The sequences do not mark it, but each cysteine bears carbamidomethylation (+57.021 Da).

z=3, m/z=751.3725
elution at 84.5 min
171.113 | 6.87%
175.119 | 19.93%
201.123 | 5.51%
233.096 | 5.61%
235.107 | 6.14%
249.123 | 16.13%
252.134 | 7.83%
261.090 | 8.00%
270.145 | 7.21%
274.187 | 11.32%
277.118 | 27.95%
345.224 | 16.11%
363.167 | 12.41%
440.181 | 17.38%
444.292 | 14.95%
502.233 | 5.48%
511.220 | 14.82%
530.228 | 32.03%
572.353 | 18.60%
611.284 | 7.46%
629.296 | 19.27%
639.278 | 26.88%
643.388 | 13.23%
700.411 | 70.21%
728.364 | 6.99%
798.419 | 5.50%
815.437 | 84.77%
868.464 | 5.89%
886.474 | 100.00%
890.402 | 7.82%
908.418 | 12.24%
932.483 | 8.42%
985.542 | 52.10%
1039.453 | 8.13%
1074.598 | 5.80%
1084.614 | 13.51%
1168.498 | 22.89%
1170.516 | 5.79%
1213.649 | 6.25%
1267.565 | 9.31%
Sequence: FEYAQPATMEVVADGAQVAVR - high
Formula: C99H154N26O32S; Precursor error: +0.6 ppm; Intensity explained: 94%; Observed mass: 2251.096 Da
Peaks accounted for: int VA = 171.113 | y1 = 175.119 | int TM = 233.096 | int YA = 235.107 | a2 = 249.123 | int PAT-H2O = 252.134 | int ME = 261.090 | int PAT = 270.145 | y2 = 274.187 | b2 = 277.118 | y3 = 345.224 | int YAQ = 363.167 | b3 = 440.181 | y4 = 444.292 | b4 = 511.220 | int PATME = 530.228 | y5 = 572.353 | a5 = 611.284 | int PATMEV = 629.296 | b5 = 639.278 | y6 = 643.388 | y7 = 700.411 | y8 = 815.437 | y9-H2O = 868.464 | y9 = 886.474 | b8-H2O = 890.402 | b8 = 908.418 | y10 = 985.542 | b9 = 1039.453 | y11 = 1084.614 | b10 = 1168.498 | y12 = 1213.649 | b11 = 1267.565

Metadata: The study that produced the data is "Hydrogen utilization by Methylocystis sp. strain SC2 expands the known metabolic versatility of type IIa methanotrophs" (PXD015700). Material from Methylocystis hydrogenophila was analysed. Conditions of this sample: strain: SC2; material: cells. Enzymatic digestion was performed using trypsin. Acquisition instrument: Q Exactive.